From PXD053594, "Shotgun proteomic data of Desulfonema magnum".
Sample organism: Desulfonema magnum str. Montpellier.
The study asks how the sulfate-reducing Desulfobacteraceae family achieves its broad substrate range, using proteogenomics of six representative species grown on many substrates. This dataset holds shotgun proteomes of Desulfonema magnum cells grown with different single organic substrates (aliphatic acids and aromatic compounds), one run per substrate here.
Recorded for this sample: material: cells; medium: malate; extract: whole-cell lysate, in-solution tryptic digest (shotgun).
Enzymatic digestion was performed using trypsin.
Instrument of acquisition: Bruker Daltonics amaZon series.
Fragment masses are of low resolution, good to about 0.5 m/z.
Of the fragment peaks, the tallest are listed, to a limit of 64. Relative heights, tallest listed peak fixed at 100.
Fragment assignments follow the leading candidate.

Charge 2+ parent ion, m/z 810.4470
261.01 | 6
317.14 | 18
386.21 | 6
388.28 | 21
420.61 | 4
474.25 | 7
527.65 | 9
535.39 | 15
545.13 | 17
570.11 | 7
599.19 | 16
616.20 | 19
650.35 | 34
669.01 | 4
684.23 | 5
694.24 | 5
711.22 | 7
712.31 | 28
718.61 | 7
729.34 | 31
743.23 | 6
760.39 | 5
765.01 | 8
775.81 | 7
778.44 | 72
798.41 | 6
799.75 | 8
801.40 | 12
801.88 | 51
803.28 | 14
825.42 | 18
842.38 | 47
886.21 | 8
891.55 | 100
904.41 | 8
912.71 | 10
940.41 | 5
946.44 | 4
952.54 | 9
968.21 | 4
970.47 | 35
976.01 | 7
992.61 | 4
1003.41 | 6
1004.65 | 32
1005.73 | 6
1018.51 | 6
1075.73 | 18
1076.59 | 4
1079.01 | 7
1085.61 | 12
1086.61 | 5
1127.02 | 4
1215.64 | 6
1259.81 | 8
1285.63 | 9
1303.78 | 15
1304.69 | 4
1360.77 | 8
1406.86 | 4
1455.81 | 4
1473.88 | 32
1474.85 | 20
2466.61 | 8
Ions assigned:
317.14,y3
388.28,y4
474.25,b4
535.39,y5
545.13,b5
599.19,b6-NH3
616.20,b6
650.35,y6
711.22,b7-H2O
712.31,b7-NH3
729.34,b7
760.39,y7-H2O
778.44,y7
801.88,precursor-H2O 2+
825.42,b8-NH3
842.38,b8
891.55,y8
952.54,b9-H2O
970.47,b9
1004.65,y9
1005.73,y9 M+1
1075.73,y10
1076.59,y10 M+1
1085.61,b10
1086.61,b10 M+1
1215.64,b11-NH3
1259.81,y12-H2O
1285.63,b12-H2O
1303.78,b12
1304.69,b12 M+1
1360.77,b13
1406.86,y13
1455.81,b14-H2O
1473.88,b14
1474.85,b14 M+1
Top hit: VNEMAALLQDFAGLK - 99%
Calculated mass: 1618.8389 Da; Mass error: +25.0 ppm; Share of listed intensity explained: 79%; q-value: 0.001; From protein: Acetate--CoA ligase (acsA1, A0A975BJM0); Location: 130-144; Protein's organism: Desulfonema magnum; Neutral mass: 1618.879 Da